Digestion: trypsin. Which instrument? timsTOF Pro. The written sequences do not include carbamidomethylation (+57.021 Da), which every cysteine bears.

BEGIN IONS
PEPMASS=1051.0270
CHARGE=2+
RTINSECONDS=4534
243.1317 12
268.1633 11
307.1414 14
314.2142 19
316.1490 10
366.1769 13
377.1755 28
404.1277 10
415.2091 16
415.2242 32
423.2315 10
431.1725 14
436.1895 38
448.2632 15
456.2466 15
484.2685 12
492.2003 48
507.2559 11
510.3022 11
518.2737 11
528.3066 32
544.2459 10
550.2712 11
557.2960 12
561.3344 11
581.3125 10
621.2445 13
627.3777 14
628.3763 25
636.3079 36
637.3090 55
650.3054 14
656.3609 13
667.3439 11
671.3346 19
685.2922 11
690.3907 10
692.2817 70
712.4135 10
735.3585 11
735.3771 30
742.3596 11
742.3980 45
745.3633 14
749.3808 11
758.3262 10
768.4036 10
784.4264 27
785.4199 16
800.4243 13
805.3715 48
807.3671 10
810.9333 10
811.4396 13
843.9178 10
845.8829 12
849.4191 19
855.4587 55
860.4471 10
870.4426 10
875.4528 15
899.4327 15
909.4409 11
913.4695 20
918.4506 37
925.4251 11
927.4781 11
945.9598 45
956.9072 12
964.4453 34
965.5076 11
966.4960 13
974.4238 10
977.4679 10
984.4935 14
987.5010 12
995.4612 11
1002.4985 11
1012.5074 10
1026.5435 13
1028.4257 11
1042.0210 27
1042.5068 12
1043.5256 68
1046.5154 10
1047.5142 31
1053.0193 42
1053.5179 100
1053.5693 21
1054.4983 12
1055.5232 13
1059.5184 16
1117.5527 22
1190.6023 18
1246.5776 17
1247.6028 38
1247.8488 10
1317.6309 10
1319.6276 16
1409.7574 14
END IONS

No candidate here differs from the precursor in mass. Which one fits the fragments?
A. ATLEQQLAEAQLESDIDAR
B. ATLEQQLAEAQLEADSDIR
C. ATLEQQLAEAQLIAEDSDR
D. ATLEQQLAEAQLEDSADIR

C.

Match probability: 0.99
Annotated peaks:
m/z 692.2817: y6+
m/z 855.4587: b8+
m/z 805.3715: y7+
m/z 492.2003: y4+
m/z 918.4506: y8+
m/z 415.2242: b4+
m/z 377.1755: y3+
m/z 784.4264: b7+
m/z 1042.0210: precursor-H2O++
m/z 1117.5527: y10+
m/z 671.3346: b6+
m/z 1246.5776: y11+
m/z 899.4327: y16-H2O++
m/z 984.4935: b9+
m/z 1409.7574: b13+
m/z 650.3054: y12-H2O++
m/z 621.2445: y5+
m/z 966.4960: b9-H2O+
m/z 1055.5232: b10+
m/z 1042.5068: precursor-NH3++
m/z 550.2712: y10-H2O++
m/z 268.1633: b3-H2O+
m/z 1046.5154: y9+
m/z 1317.6309: y12+
m/z 843.9178: y15++